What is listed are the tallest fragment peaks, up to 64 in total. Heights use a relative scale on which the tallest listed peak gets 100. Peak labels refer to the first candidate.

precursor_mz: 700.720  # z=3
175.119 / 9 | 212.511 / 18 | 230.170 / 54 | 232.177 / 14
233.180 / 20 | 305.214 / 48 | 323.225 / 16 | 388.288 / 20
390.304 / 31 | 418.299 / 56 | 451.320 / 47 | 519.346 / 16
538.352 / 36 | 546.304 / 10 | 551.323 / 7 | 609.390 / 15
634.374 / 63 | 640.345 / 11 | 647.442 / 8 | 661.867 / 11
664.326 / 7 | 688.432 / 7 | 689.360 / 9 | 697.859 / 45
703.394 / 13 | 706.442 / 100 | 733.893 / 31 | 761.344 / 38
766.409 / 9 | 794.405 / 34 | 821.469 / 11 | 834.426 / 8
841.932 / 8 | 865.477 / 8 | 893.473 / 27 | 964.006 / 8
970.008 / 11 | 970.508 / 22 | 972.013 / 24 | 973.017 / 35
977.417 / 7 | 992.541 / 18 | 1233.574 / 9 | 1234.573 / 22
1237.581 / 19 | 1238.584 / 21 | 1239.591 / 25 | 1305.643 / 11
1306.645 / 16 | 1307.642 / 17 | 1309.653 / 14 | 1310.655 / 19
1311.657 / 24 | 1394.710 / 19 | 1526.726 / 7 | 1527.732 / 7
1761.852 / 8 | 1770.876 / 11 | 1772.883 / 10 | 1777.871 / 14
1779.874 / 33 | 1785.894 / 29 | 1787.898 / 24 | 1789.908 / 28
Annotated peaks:
451.320: y1
538.352: y2
609.390: y3
706.442: y4
821.469: y5
733.893: y10++
841.932: y12++
418.299: b1
519.346: b2
634.374: b3
794.405: b4
893.473: b5
992.541: b6
640.345: b8++
1394.710: b9
697.859: b9++
688.432: y4-H2O
390.304: a1
766.409: a4
865.477: a5
305.214: intact tag
Sequence: [+304.2071]-LTDC[+57.0215]VVMRDPASK[+304.2071]
Assignment confidence: 99%
Next best: nothing close
Molecular formula: C77[13C]14H156N20[15N]4O27S2; Calculated monoisotopic mass: 2099.1364 Da; Explained intensity: 46%; Bond coverage: 11 of 12; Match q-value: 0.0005; Protein: Heterogeneous nuclear ribonucleoproteins A2/B1 (Hnrnpa2b1, O88569); Neutral mass: 2099.138 Da; Residues the ladder does not order: M7-R8

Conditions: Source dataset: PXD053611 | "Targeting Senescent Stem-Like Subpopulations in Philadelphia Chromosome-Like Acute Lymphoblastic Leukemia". The analysed material came from Mus musculus. Digestion protease: trypsin. Acquired on Q Exactive HF with HCD.